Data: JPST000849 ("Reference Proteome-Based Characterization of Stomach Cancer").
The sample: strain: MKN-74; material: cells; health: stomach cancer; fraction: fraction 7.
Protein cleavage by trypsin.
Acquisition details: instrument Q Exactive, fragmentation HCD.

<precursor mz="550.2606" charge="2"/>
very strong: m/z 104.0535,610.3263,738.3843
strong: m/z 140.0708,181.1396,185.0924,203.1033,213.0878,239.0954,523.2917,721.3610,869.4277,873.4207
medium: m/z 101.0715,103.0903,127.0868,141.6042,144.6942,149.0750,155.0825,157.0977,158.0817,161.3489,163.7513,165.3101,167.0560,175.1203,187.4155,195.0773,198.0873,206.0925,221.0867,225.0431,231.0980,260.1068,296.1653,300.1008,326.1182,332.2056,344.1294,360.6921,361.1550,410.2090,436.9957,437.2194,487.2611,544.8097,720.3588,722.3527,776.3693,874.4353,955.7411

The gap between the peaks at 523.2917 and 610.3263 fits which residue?
The peaks are 87.0346 apart, matching serine (S) with residue mass 87.0320.

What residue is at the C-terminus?
Arginine, symbol R.

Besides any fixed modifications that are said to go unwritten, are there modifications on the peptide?
Yes. Reportable: a heavy SILAC label on R9.

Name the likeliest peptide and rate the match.
ETMQSLNDR[Label:13C(6)] (99%)

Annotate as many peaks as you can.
{"181.1396": "y1", "296.1653": "y2", "410.2090": "y3", "523.2917": "y4", "610.3263": "y5", "738.3843": "y6", "869.4277": "y7", "231.0980": "b2", "721.3610": "y6-NH3", "360.6921": "y6-H2O++", "213.0878": "b2-H2O", "344.1294": "b3-H2O", "203.1033": "a2", "260.1068": "MQ internal", "361.1550": "TMQ internal", "101.0715": "immonium Q", "104.0535": "immonium M"}

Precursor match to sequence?
theoretical_mz=550.2608; error=-0.4 ppm.

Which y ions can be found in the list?
y1, y2, y3, y4, y5, y6 and y7.

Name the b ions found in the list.
b2.

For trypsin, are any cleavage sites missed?
No missed cleavages.